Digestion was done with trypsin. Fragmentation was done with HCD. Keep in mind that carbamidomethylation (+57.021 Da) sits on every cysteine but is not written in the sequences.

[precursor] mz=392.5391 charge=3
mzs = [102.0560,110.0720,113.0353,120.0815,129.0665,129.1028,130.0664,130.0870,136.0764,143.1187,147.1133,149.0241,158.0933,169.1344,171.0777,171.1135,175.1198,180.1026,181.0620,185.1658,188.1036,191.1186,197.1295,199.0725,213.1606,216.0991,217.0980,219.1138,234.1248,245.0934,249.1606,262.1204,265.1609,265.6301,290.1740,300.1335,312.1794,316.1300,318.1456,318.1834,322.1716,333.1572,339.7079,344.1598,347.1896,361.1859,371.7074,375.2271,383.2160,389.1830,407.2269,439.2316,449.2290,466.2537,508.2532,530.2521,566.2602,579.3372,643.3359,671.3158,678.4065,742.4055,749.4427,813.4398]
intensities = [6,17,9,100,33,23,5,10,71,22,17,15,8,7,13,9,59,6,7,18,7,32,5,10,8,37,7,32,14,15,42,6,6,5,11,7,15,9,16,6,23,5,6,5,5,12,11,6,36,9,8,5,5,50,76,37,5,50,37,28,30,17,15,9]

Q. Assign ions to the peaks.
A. {"imm. F": 120.0815, "y1": 175.1198, "y5-CH4SO": 579.3372, "y4-CH4SO": 466.2537, "y5": 643.3359, "b2": 216.0991, "y4": 530.2521, "y3": 383.2160, "y6-CH4SO": 678.4065, "y5²⁺": 322.1716, "y6": 742.4055, "imm. H": 110.0720, "y2": 312.1794, "y7-CH4SO": 749.4427, "y6²⁺": 371.7074, "y5-CH4SO²⁺": 290.1740, "b2-NH3": 199.0725, "y7": 813.4398, "y1-NH3": 158.0933, "y7²⁺": 407.2269, "a2": 188.1036, "y6-CH4SO²⁺": 339.7079, "internal FAV": 318.1834, "y7-CH4SO²⁺": 375.2271, "y4²⁺": 265.6301, "internal NFA": 333.1572}

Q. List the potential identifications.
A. TNFAVLM[+15.9949]AHR
Match confidence: very high

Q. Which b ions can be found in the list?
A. b2.

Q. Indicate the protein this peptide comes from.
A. Adhesion G protein-coupled receptor L1 (Adgrl1, Q80TR1, Mus musculus), residues 833 to 842; it is shared, with other genes numbering 1.

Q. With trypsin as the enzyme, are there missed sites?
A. No site was missed.

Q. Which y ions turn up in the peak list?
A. y1, y2, y3, y4, y5, y6 and y7.